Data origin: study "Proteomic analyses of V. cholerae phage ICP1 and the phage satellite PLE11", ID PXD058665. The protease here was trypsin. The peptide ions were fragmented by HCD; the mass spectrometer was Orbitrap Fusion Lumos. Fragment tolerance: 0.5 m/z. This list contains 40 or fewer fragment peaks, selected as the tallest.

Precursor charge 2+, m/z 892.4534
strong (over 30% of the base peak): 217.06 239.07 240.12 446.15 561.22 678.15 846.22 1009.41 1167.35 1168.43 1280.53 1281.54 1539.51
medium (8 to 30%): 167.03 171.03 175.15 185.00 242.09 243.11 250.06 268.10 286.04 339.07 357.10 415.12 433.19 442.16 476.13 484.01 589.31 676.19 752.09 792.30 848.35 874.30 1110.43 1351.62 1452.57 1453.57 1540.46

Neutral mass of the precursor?
Neutral mass: 1782.892 Da; formula: (m/z − 1.00728) × 2.

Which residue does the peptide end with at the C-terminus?
Arginine [R].

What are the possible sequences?
FPSTALGTYGLDDLTGR (99%)

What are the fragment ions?
175.15 = y1, 217.06 = a2, 415.12 = b4-H2O, 433.19 = b4, 446.15 = y4, 476.13 = a5, 561.22 = y5, 589.31 = a6, 676.19 = y6, 846.22 = y8, 1009.41 = y9, 1110.43 = y10, 1167.35 = y11, 1168.43 = y11 isotope, 1280.53 = y12, 1281.54 = y12 isotope, 1351.62 = y13, 1452.57 = y14, 1453.57 = y14 isotope, 1539.51 = y15, 1540.46 = y15 isotope

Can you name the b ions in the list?
b4.